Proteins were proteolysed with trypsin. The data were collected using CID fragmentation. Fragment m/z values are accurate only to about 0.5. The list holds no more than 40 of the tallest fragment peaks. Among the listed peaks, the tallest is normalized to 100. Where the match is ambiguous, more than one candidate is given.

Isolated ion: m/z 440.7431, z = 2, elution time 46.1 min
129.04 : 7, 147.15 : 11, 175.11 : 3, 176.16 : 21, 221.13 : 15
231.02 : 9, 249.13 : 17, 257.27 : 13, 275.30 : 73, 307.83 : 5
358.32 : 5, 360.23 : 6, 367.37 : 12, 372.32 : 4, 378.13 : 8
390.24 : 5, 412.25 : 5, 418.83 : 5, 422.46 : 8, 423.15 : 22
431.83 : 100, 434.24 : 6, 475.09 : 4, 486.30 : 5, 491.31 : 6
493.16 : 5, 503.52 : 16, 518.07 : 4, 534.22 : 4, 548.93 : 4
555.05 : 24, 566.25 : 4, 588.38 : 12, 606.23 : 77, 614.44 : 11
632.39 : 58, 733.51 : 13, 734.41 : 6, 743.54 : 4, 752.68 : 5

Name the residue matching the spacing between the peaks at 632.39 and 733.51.
Observed difference: 101.12. Matching residue: threonine (T). Residue mass: 101.05.

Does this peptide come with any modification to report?
None.

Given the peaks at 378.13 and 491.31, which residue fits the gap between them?
A residue mass of 113.08, that of leucine or isoleucine (L/I), matches the observed gap of 113.18.

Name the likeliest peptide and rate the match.
1. FTEIDKK (strong, 90%)
2. TFEDLKK (very weak, 5%)

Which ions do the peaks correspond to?
mz,ion
129.04,y1-H2O
147.15,y1
221.13,a2
231.02,b2-H2O
249.13,b2
257.27,y2-H2O
275.30,y2
360.23,b3-H2O
367.37,y6++
372.32,y3-H2O
378.13,b3
390.24,y3
431.83,p-H2O++
486.30,y4-NH3
491.31,b4
503.52,y4
588.38,b5-H2O
606.23,b5
614.44,y5-H2O
632.39,y5
733.51,y6
734.41,b6

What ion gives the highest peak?
The peak at m/z 431.83 is the ion p-H2O++, which here means the whole peptide after loss of water.